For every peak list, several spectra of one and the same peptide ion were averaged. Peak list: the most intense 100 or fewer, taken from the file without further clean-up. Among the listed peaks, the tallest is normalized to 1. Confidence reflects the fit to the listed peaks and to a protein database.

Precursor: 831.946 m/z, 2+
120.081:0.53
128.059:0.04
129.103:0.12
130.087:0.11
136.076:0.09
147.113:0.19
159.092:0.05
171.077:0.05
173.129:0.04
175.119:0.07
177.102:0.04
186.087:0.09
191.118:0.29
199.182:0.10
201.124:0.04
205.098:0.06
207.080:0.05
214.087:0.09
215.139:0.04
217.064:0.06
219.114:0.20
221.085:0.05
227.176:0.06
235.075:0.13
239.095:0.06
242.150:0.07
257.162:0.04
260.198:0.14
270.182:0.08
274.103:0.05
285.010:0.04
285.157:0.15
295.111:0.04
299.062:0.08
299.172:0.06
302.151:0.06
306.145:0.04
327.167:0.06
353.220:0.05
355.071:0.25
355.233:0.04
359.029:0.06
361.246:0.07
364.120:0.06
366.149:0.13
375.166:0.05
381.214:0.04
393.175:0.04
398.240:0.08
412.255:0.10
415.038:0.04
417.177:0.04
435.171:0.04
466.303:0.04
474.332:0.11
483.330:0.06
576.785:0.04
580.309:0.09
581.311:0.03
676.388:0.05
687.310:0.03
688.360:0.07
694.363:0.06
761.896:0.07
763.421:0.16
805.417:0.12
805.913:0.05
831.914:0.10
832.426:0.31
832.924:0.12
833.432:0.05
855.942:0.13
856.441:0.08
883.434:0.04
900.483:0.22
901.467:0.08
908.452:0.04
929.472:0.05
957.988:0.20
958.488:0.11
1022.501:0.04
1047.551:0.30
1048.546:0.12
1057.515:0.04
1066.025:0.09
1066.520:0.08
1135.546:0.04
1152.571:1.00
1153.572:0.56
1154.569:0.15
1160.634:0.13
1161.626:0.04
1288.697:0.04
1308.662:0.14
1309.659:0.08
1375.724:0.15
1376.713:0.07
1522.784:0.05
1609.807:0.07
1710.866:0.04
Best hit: LLQGVPFNVDEYLR (99%)
PTMs: none; Organism: Escherichia coli; Stretches of unproven order: P6-F7, N8-D10, E11-L13
Ions assigned: 120.08 = Imm-F | 136.08 = Imm-Y | 175.12 = y1 | 199.18 = a2 | 227.18 = b2 | 285.16 = int. QGV | 299.17 = int. LQG | 355.23 = b3 | 398.24 = int. LQGV | 412.26 = b4 | 576.79 = y9^2 | 580.31 = y4 | 581.31 = y4 M+1 | 908.45 = y7 | 1135.55 = y9-17 | 1152.57 = y9 | 1153.57 = y9 M+1 | 1154.57 = y9 M+2 | 1308.66 = y11 | 1309.66 = y11 M+1

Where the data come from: Organism: Escherichia coli. The method of fragmentation was HCD.